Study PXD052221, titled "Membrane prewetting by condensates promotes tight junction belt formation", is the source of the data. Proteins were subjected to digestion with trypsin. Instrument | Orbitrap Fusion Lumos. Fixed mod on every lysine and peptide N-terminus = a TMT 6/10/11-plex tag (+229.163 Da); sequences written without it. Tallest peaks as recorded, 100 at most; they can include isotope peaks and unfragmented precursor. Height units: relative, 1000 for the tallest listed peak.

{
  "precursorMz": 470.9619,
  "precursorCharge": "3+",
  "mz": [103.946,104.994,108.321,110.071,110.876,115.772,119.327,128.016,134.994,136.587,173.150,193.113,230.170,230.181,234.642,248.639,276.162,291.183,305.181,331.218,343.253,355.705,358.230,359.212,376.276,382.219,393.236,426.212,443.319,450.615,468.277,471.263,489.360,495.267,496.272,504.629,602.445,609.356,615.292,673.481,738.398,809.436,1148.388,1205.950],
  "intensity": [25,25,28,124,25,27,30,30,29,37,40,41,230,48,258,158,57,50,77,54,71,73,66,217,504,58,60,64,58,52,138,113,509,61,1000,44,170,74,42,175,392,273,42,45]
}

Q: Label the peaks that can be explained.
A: y(1) +K (376.276); y(2) +L (489.360); y(3) +L (602.445); y(4) +A (673.481); b(1) +E (359.212); b(2) +H (496.272); b(2) 2+ (248.639); b(3) +L (609.356); b(3) 2+ (305.181); b(4) +E (738.398); b(5) +A (809.436); a(1) (331.218); a(2) (468.277); immonium H (110.071); intact tag (230.170)

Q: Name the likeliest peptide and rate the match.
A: EHLEALLK [high, 99%]

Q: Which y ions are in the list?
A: y1, y2, y3 and y4.

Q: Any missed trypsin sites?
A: Missed cleavages: none.

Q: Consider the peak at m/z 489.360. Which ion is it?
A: Ion y(2) is the peak at m/z 489.360: the last 2 residues (LK), charge 1+.